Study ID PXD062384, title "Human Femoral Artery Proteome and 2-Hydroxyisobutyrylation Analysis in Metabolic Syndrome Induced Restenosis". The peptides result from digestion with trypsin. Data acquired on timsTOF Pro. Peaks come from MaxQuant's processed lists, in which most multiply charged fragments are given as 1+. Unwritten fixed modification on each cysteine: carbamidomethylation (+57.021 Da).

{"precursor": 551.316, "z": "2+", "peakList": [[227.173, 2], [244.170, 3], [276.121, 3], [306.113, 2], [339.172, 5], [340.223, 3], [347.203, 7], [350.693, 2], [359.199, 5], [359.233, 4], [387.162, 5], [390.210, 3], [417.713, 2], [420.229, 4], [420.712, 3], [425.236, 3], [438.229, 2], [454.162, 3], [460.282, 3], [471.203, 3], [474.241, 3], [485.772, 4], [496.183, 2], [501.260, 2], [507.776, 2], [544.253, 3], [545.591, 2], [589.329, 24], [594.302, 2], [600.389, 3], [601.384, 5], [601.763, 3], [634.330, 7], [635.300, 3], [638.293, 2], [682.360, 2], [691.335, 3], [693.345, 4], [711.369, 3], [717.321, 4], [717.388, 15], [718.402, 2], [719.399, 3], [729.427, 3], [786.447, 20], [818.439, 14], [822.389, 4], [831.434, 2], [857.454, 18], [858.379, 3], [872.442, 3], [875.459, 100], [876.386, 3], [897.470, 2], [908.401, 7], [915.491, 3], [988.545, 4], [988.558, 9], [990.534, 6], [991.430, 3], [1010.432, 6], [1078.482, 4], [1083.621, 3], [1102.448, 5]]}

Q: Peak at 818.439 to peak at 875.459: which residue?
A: They sit 57.020 apart, and that matches glycine (G) (residue mass 57.021).

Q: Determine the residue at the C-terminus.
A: Arginine, i.e. R.

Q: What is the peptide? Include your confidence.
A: ILGTQEITAR [confident]

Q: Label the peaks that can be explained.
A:
875.459 → y8
589.329 → y5
857.454 → y8-H2O
717.388 → y6
818.439 → y7
347.203 → y3
359.199 → y6^2
485.772 → y9-H2O^2
988.545 → y9
460.282 → y4
438.229 → y8^2
227.173 → b2

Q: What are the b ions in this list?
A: b2.

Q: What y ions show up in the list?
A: y3, y4, y5, y6, y7, y8 and y9.

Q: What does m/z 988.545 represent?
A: Assignment for m/z 988.545: y9, i.e. the last 9 residues (LGTQEITAR), charge 1+.